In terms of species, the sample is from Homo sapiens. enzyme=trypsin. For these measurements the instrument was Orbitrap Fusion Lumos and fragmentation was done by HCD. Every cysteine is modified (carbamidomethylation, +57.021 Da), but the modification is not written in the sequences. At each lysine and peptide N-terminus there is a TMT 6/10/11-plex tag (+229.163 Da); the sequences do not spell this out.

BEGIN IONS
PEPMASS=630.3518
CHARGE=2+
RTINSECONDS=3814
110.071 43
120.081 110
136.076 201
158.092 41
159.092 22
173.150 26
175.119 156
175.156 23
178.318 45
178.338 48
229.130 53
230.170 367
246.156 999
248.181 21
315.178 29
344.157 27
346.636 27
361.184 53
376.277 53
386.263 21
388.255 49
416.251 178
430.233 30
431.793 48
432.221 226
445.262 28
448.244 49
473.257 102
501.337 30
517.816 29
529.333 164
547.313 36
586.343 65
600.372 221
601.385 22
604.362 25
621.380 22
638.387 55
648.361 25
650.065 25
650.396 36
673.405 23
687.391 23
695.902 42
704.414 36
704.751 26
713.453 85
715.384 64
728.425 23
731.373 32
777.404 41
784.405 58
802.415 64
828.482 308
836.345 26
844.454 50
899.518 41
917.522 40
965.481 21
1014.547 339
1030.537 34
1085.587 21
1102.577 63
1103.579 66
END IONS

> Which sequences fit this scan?
WLAIDAN(deam)AR
Reliability: high

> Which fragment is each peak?
158.092 [y1-NH3], 159.092 [imm. W], 175.119 [y1], 229.130 [y2-NH3], 230.170 [tag ion], 246.156 [y2], 344.157 [y3-NH3], 361.184 [y3], 388.255 [a1], 416.251 [b1], 432.221 [y4], 501.337 [a2], 529.333 [b2], 600.372 [b3], 713.453 [b4], 731.373 [y7], 828.482 [b5], 844.454 [y8], 899.518 [b6], 1014.547 [b7], 1085.587 [b8]